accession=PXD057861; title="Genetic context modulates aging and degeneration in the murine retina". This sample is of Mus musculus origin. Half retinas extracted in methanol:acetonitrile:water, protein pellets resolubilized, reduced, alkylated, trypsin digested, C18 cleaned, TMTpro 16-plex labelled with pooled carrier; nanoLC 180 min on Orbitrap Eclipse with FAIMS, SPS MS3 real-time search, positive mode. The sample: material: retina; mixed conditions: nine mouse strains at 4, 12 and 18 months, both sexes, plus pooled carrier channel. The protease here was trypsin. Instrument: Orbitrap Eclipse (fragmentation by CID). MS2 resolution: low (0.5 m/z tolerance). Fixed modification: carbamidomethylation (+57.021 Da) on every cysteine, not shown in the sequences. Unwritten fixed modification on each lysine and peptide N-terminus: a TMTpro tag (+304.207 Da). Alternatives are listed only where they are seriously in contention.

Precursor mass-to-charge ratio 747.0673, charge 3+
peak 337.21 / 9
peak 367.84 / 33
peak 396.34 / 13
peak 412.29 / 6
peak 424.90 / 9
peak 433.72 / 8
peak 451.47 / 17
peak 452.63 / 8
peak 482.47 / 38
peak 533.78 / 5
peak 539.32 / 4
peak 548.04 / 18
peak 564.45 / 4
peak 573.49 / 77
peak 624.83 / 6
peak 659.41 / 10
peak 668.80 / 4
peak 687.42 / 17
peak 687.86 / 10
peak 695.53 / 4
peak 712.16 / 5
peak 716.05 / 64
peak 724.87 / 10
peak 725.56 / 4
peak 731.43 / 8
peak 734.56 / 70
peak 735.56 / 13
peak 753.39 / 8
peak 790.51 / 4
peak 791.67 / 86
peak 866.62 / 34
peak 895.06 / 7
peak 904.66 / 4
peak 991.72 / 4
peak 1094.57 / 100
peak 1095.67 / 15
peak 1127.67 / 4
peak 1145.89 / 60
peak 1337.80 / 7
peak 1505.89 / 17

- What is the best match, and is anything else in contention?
  M(+15.99)AQTNPMPGSLGPWK
Estimated probability: 99%

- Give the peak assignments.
  367.84 is y3++; 396.34 is y4++; 451.47 is y1+; 482.47 is b6++; 548.04 is b7++; 564.45 is y8-H2O++; 573.49 is y8++; 624.83 is b9++; 659.41 is b10-H2O++; 668.80 is b10++; 687.42 is y10++; 716.05 is b11-H2O++; 724.87 is b11++; 734.56 is y3+; 753.39 is b12++; 791.67 is y4+; 866.62 is b5+; 904.66 is y5+; 991.72 is y6+; 1094.57 is b7+; 1095.67 is b7+ isotope; 1145.89 is y8+; 1505.89 is b12+